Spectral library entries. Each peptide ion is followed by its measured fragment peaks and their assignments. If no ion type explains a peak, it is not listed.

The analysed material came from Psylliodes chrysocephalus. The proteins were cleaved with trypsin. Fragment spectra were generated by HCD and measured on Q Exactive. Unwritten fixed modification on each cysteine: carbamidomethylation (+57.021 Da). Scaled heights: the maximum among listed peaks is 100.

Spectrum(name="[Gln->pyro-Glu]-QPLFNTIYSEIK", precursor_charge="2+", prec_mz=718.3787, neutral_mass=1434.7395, mz_values=[101.072,120.081,129.102,130.087,136.076,147.113,181.097,183.149,187.144,209.092,211.144,215.139,216.098,233.164,260.197,261.158,262.119,294.181,362.137,371.231,375.203,380.146,441.250,469.245,476.271,493.229,549.281,583.288,639.334,666.325,684.332,752.417,779.408,835.453,853.466,949.505,950.487,967.510,1097.557,1114.577], intensity_values=[8,100,16,17,19,37,21,24,43,32,11,22,15,49,36,11,21,58,10,9,13,11,30,15,44,8,8,9,77,39,19,34,11,9,50,18,31,71,10,18], annotation=["imm(Q)","imm(F)","y1-H2O+","y1-NH3+","imm(Y)","y1+","a2+","int. PL-CO","int. TI-CO","b2+","int. PL","int. TI","int. NT","int. LF-CO","y2+","int. LF","int. FN","a3+","int. YSE-H2O","y3-H2O+","int. LFN","int. YSE","a4+","b4+","y4+","int. IYSE","y9-NH3++","b5+","y5+","b6-H2O+","b6+","y6+","b7-H2O+","y7-H2O+","y7+","y8-H2O+","y8-NH3+","y8+","y9-NH3+","y9+"])
Estimated probability: 99%

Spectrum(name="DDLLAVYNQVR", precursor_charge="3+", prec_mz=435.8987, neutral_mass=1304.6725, mz_values=[101.071,136.076,143.118,157.133,171.112,175.119,185.129,199.180,201.123,203.066,227.175,229.117,231.060,274.187,278.114,298.210,331.667,344.144,402.245,429.236,457.230,499.260,516.289,528.268,662.331,679.351,778.420,849.457], intensity_values=[3,100,14,7,3,32,9,11,25,9,8,10,11,11,2,5,3,29,17,3,14,10,44,16,10,34,6,9], annotation=["imm(Q)","imm(Y)","int. AV-CO","int. LA-CO","int. AV","y1+","int. LA","int. LL-CO","int. DL-CO","a2+","int. LL","int. DL","b2+","y2+","int. YN","int. LLA","y5-NH3++","b3+","y3+","a4+","b4+","y4-NH3+","y4+","b5+","y5-NH3+","y5+","y6+","y7+"])
Estimated probability: 99%

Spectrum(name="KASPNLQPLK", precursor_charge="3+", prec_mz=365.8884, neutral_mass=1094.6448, mz_values=[84.045,84.081,86.097,87.056,101.071,129.102,130.086,131.081,147.113,159.076,179.128,183.149,200.139,211.144,212.103,242.151,242.185,260.197,287.172,325.184,339.238,357.249,384.221,467.296,468.281,481.240,498.268,598.388,611.352], intensity_values=[30,37,100,13,15,55,31,15,58,13,7,27,10,13,15,6,7,16,18,9,7,54,10,7,19,9,33,3,16], annotation=["imm(Q-NH3)","imm(K-NH3)","imm(L/I)","imm(N)","imm(Q)","y1-H2O+","y1-NH3+","int. AS-CO","y1+","int. AS","y3++","int. PL-CO","b2+","int. PL","int. PN","int. LQ","y2-H2O+","y2+","b3+","int. PNL","y3-H2O+","y3+","b4+","y4-H2O+","y4-NH3+","b5-NH3+","b5+","y5+","b6+"])
Estimated probability: 99%

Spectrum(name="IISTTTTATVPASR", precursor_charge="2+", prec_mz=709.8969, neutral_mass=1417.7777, mz_values=[175.120,197.128,199.180,227.175,296.196,314.208,333.191,397.244,413.213,430.241,498.293,529.310,630.357,701.395,802.442,903.489,1004.537,1105.586,1192.614], intensity_values=[10,2,100,46,7,13,6,7,7,59,3,15,38,38,43,44,29,16,79], annotation=["y1+","int. VP","a2+","b2+","b3-H2O+","b3+","y3+","b4-H2O+","y4-NH3+","y4+","b5-H2O+","y5+","y6+","y7+","y8+","y9+","y10+","y11+","y12+"])
Estimated probability: 99%

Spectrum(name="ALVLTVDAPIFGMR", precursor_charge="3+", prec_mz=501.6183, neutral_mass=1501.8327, mz_values=[120.081,157.133,173.129,175.118,183.150,185.128,185.165,187.145,197.129,201.123,205.098,211.145,213.161,215.103,215.139,284.197,296.197,298.140,314.209,316.150,360.697,363.181,429.232,480.314,498.330,510.248,579.389,623.331,712.422,720.386,765.455,791.422,906.455,1005.511,1106.560], intensity_values=[50,55,31,19,37,61,23,4,11,21,4,11,17,3,10,28,13,4,6,14,34,38,6,5,4,100,4,31,4,67,3,15,31,14,6], annotation=["imm(F)","a2+","int. TV-CO","y1+","int. PI-CO","b2+","int. LV-CO","int. LT-CO","int. LT-H2O","int. TV","int. FG","int. PI","int. LV","int. VD","int. LT","b3+","int. VLT-H2O","int. TVD-H2O","int. VLT","int. TVD","y6++","y3+","int. LTVD","b5-H2O+","b5+","y4+","b6-H2O+","y5+","b7+","y6+","b8-H2O+","y7+","y8+","y9+","y10+"])
Estimated probability: 99%